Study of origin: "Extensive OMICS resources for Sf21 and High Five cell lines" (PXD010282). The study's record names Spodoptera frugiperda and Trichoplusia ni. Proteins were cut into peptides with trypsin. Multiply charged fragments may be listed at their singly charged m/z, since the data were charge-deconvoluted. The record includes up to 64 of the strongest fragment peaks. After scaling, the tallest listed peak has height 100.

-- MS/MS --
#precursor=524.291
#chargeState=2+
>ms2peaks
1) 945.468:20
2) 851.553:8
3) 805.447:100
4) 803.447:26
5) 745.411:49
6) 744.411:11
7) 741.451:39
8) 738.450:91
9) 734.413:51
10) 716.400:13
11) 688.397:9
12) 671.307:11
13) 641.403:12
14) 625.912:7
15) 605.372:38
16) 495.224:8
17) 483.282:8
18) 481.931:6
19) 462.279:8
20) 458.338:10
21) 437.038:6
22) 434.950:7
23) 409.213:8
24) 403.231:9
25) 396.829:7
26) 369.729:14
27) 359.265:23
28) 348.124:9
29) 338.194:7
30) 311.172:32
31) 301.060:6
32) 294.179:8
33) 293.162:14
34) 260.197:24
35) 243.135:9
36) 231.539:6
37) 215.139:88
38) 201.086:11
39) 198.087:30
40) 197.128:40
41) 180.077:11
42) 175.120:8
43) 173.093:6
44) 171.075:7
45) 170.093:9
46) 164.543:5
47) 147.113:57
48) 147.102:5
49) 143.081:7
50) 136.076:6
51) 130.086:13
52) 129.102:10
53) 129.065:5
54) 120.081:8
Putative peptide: ELAEM[+15.9949]VVLK, 0.99
Elemental formula: C46H82N10O15S
Calculated mass: 1046.5682 Da
Bond coverage: 7 of 8
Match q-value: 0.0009
Observed mass: 1046.567 Da
Order not fixed by the main ion series: E1-L2
Fragment matches: {"129.102": "y1-H2O+", "130.086": "y1-NH3+", "147.113": "y1+", "173.093": "internal AE-CO", "201.086": "internal AE", "215.139": "a2+", "243.135": "b2+", "260.197": "y2+", "348.124": "internal AEM[+15.9949]", "359.265": "y3+", "403.231": "y7++", "458.338": "y4+", "605.372": "y5+", "671.307": "b6-H2O+", "716.400": "y6-H2O+", "734.413": "y6+", "741.451": "y7-CH4SO+", "805.447": "y7+"}